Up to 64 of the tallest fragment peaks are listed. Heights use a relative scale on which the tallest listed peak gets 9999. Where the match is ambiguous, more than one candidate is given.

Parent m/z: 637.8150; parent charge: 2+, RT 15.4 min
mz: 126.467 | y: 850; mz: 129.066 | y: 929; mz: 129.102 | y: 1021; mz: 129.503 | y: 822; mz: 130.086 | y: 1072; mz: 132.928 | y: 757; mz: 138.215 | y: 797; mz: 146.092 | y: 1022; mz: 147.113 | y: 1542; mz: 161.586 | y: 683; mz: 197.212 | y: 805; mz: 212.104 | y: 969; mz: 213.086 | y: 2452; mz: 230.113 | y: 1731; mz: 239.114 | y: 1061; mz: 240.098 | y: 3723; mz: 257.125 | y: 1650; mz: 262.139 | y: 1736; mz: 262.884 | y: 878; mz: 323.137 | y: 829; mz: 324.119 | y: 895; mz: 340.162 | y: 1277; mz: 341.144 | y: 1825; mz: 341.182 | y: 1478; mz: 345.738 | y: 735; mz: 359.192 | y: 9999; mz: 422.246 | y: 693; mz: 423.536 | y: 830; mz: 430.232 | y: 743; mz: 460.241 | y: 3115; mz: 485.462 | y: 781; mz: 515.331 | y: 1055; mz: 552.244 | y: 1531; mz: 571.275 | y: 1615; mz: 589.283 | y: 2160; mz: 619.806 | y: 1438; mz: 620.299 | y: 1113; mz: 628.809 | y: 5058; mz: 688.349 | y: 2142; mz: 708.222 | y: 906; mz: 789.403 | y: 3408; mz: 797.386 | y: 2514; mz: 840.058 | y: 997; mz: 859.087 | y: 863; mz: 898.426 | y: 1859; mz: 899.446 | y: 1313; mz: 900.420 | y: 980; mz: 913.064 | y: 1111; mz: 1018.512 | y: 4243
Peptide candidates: {"QQTQTVETPDK": "99%"}
PTMs: none
Molecular formula: C52H87N15O22
Calculated mass: 1273.6150 Da
Error: +0.3 ppm
Matched intensity: 73%
Bond coverage: 8 of 10
Order not shown by the fragments: T3-Q4
Ion assignments:
y1 147.113
y2 262.139
y3 359.192
y4 460.241
y5 589.283
y6 688.349
y7 789.403
y9 1018.512
b2 257.125
y1-18 129.102
y1-17 130.086
y3-18 341.182
y5-18 571.275
y8-18 899.446
b2-18 239.114
b2-17 240.098
b3-18 340.162
b3-17 341.144
b7-18 797.386
b8-18 898.426
parent-18^2+ 628.809
QT-18 internal 212.104
PD internal 213.086
QT internal 230.113
TQTV internal 430.232

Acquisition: Protein cleavage by trypsin. Acquisition: HCD on Q Exactive HF.